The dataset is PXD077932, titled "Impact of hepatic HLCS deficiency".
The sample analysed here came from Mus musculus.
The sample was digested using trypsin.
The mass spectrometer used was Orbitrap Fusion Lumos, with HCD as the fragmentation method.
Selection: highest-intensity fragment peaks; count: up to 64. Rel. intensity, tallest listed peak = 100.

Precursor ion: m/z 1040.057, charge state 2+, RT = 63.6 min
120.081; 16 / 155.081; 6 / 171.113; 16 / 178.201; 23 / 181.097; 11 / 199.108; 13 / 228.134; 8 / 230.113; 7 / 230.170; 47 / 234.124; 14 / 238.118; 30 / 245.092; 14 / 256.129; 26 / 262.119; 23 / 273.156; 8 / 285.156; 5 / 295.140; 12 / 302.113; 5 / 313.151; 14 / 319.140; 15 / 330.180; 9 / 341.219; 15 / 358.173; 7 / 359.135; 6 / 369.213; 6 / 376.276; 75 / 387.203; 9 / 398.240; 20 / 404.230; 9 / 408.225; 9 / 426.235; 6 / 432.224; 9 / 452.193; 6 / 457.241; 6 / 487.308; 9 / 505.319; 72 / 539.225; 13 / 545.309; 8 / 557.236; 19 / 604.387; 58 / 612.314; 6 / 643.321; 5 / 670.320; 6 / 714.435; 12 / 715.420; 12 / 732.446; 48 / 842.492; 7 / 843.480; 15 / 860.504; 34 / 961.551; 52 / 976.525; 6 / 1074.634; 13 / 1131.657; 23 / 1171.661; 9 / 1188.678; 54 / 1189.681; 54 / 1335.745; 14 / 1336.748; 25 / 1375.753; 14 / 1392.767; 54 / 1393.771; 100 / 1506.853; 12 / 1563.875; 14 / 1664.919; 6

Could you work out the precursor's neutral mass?
With 1.00728 as the proton mass, (m/z − 1.00728) × 2 = 2078.099 Da.

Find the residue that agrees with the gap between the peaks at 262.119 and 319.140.
They sit 57.021 apart, and that matches glycine (G) (residue mass 57.021).

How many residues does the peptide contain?
Its length is 18 residues.

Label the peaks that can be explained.
120.081 (immonium F) | 155.081 (internal GP) | 171.113 (internal GI) | 181.097 (internal PT-H2O) | 199.108 (internal PT) | 228.134 (internal QV) | 230.113 (internal TQ) | 230.170 (cleaved tag) | 234.124 (a(2)+) | 238.118 (internal GPT-H2O) | 245.092 (b(2)-NH3+) | 256.129 (internal GPT) | 262.119 (b(2)+) | 302.113 (b(3)-NH3+) | 313.151 (internal GPTG) | 319.140 (b(3)+) | 358.173 (internal TQQ) | 369.213 (internal PTGI) | 376.276 (y(1)+) | 426.235 (internal PTGIG) | 457.241 (internal TQQV) | 487.308 (y(2)-H2O+) | 505.319 (y(2)+) | 557.236 (b(6)-NH3+) | 604.387 (y(3)+) | 670.320 (b(7)-NH3+) | 714.435 (y(4)-H2O+) | 715.420 (y(4)-NH3+) | 732.446 (y(4)+) | 842.492 (y(5)-H2O+) | 843.480 (y(5)-NH3+) | 860.504 (y(5)+) | 961.551 (y(6)+) | 1074.634 (y(7)+) | 1131.657 (y(8)+) | 1171.661 (y(9)-NH3+) | 1188.678 (y(9)+) | 1189.681 (y(9)+ M+1) | 1335.745 (y(10)+) | 1375.753 (y(11)-NH3+) | 1392.767 (y(11)+)

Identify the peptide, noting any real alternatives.
NFGPTGIGFGGLTQQVEK[TMT6plex]
Match confidence: high, 99%

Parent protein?
Cysteine and glycine-rich protein 3 (Csrp3, P50462), residues 175 to 192.